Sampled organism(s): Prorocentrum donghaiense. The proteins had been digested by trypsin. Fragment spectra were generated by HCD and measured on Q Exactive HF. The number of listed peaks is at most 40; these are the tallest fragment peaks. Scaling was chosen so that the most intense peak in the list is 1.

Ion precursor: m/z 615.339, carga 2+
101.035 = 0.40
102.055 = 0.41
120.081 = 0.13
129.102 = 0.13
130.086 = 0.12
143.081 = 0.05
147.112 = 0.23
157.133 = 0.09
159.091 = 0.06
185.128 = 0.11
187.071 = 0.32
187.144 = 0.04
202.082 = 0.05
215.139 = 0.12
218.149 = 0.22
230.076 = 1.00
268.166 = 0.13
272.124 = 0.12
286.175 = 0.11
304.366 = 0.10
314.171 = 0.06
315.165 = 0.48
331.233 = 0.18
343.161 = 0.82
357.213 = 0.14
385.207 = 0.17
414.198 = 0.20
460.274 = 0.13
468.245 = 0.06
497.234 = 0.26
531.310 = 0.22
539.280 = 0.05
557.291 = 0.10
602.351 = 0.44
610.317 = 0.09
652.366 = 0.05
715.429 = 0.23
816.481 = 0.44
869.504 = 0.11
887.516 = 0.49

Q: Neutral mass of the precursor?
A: From (m/z − 1.00728) × 2 we get 1228.663 Da.

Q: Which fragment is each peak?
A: 147.11 (y_1+ +K), 218.15 (y_2+ +A), 331.23 (y_3+ +I), 460.27 (y_4+ +E), 531.31 (y_5+ +A), 602.35 (y_6+ +A), 715.43 (y_7+ +L), 816.48 (y_8+ +T), 887.52 (y_9+ +A), 101.04 (b_1+ +[Carbamyl]-G), 230.08 (b_2+ +E), 343.16 (b_3+ +I), 414.20 (b_4+ +A), 129.10 (y_1-H2O+), 130.09 (y_1-NH3+), 869.50 (y_9-H2O+), 497.23 (b_5-H2O+), 610.32 (b_6-H2O+), 202.08 (a_2+), 315.17 (a_3+), 143.08 (internal AA), 157.13 (internal IA-CO), 185.13 (internal IA), 187.14 (internal TL-CO), 215.14 (internal TL), 268.17 (internal IAT-H2O), 272.12 (internal AAE), 286.18 (internal IAT), 314.17 (internal EIA), 357.21 (internal ATLA), 385.21 (internal LAAE), 102.06 (imm E)

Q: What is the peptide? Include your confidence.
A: [Carbamyl]-GEIATLAAEIAK, 85%

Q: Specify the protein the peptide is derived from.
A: Cilia- and flagella-associated protein 206 (PCOR1329_LOCUS70294, A0ABN9WSZ1, Prorocentrum cordatum), residues 92 to 103.

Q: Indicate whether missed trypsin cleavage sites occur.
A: There are none.

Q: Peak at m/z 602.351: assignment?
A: The m/z 602.351 peak is y_6+, meaning the last 6 residues (AAEIAK), charge 1+.